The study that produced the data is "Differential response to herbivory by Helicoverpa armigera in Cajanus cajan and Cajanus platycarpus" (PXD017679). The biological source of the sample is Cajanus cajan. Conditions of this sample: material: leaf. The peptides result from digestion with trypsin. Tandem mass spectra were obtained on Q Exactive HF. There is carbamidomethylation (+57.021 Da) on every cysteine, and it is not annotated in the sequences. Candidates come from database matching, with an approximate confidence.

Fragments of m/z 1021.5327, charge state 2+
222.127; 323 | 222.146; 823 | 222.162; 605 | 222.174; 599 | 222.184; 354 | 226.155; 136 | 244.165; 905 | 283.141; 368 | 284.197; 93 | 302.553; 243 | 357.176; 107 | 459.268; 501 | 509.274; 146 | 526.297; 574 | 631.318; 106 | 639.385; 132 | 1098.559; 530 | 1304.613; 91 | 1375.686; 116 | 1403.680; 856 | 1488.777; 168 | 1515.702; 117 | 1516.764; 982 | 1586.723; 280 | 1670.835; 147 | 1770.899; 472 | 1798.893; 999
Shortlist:
* VLAEQEADRVYELPGQPK | 90%
Formula: C90H144N24O30
Calculated monoisotopic mass: 2041.0480 Da
Precursor mass error: +1.4 ppm
Backbone bonds with an ion: 5 of 17
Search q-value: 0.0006
Residues the ladder does not order: V1-A3, E4-E12, P14-G15, P17-K18
Peak assignments:
- y2-H2O, 226.155
- y2, 244.165
- internal PGQ, 283.141
- b3, 284.197
- y5-NH3, 509.274
- y5, 526.297
- y6, 639.385
- a12, 1375.686
- b12, 1403.680
- a13, 1488.777
- b13, 1516.764
- b15, 1670.835
- a16, 1770.899
- b16, 1798.893